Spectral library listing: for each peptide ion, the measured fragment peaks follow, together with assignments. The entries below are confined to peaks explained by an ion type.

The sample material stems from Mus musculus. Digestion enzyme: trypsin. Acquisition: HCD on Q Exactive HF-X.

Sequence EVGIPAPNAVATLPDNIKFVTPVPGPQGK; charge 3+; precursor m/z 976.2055
201.124[28] a2
211.108[42] b2-H2O
268.130[34] b3-H2O
283.141[21] int(APN)
286.140[85] b3
371.229[36] a4
380.193[9] int(PAPN)
382.210[18] int(PNAV)
399.224[15] b4
429.246[9] y4
451.230[15] int(PAPNA)
453.245[11] int(PNAVA)
486.269[6] y5
550.299[18] int(PAPNAV)
583.320[100] y6
779.443[29] y8
847.469[15] y16^2
880.489[27] y9
990.054[21] y19^2
1039.587[11] y20^2
1075.112[9] y21^2
1126.625[18] y11
1180.659[43] y23^2
1264.692[82] y25^2
1349.742[3] y27^2
1481.840[7] y14
1693.929[55] y16
1807.023[7] y17
1908.074[10] y18
1979.097[12] y19
Estimated confidence: confident

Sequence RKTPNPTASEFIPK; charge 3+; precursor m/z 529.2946
120.081[42] imm(F)
129.102[71] y1-H2O
147.113[36] y1
226.155[21] y2-H2O
244.166[100] y2
290.663[20] b5-NH3^2
364.149[10] int(SEF)
495.271[8] y9^2
597.347[36] b5
615.314[8] b11^2
720.393[11] y6
791.427[18] y7
875.457[57] y8-NH3
892.479[11] y8
989.533[8] y9
1082.561[5] b10
1212.596[2] b11-NH3
Estimated confidence: confident

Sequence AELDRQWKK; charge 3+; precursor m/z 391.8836
84.045[9] imm(E-H2O)
84.081[53] imm(K-NH3)
86.097[70] imm(L/I)
88.039[3] imm(D)
129.102[100] y1-H2O
130.086[33] y1-NH3
147.113[52] y1
173.092[54] a2
201.087[18] b2
275.207[5] y2
373.234[7] y5^2
430.737[7] y6^2
487.282[35] y7^2
542.801[7] y8-H2O^2
551.801[15] y8^2
745.460[2] y5
Estimated confidence: confident